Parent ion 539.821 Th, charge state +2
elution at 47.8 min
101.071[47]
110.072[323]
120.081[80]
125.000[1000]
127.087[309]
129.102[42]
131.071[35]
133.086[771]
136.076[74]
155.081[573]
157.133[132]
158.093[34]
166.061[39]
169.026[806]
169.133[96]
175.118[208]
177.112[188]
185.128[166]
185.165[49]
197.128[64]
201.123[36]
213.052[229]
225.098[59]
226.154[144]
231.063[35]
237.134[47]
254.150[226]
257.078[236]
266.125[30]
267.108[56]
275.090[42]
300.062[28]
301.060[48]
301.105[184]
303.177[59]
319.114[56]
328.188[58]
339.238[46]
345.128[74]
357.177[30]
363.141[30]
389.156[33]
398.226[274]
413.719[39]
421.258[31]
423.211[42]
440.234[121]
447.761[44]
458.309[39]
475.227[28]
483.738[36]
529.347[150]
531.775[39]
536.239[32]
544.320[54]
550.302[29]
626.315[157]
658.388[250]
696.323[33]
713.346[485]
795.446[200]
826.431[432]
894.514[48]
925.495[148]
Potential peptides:
1. ALVHEALVAR (99%)
Molecular formula: C48H83N15O13
Calculated mass: 1077.6295 Da
Explained intensity: 20%
Bonds covered: 6 of 9
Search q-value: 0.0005
Cleavage: one end was not made by the enzyme
Explained peaks:
y1: 175.118
y4: 458.309
y5: 529.347
y6: 658.388
y7: 795.446
y7(2+): 398.226
y8: 894.514
y8(2+): 447.761
b2: 185.128
b4: 421.258
b5: 550.302
y1-NH3: 158.093
a2: 157.133
immonium H: 110.072

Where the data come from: The digesting enzyme was trypsin. The peptide ions were fragmented by HCD; the mass spectrometer was Q Exactive HF.